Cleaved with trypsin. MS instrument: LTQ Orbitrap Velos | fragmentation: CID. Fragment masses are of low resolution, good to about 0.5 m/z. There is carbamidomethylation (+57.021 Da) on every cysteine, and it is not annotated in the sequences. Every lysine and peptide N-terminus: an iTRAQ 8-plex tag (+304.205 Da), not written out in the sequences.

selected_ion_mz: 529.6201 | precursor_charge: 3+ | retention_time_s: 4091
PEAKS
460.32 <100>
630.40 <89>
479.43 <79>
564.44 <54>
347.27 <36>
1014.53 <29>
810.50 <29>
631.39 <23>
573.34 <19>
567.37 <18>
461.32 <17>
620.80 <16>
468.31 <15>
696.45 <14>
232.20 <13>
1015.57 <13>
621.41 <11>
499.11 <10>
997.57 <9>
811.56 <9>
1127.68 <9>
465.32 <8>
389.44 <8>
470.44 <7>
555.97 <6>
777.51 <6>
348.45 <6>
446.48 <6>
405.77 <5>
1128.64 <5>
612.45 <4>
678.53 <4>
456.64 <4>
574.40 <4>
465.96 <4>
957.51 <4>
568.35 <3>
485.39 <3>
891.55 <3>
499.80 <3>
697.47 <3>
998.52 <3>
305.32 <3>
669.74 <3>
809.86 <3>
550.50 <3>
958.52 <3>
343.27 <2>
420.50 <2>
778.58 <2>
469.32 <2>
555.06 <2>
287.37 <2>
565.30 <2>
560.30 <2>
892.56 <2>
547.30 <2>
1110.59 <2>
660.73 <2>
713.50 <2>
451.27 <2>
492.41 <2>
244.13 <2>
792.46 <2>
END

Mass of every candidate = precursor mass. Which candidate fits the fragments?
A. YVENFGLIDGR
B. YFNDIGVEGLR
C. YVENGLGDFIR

A
A count of matched b and y ions gives 18 for A, 7 for B and 10 for C.

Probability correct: 99%
Assigned peaks: y4 = 460.32, y6 = 630.40, b5^2+ = 479.43, b7^2+ = 564.44, y3 = 347.27, b6 = 1014.53, b4 = 810.50, y6 isotope = 631.39, y5 = 573.34, b2 = 567.37, y4 isotope = 461.32, b8^2+ = 620.80, b1 = 468.31, b3 = 696.45, y2 = 232.20, b6 isotope = 1015.57, b6-H2O^2+ = 499.11, b6-NH3 = 997.57, b4 isotope = 811.56, b7 = 1127.68, y7^2+ = 389.44, b5-H2O^2+ = 470.44, y7 = 777.51, y8^2+ = 446.48, b7 isotope = 1128.64, y5 isotope = 574.40, b5 = 957.51, b2 isotope = 568.35, y8 = 891.55, b3 isotope = 697.47, b6-NH3 isotope = 998.52, b5 isotope = 958.52, y7 isotope = 778.58, b1 isotope = 469.32, y8 isotope = 892.56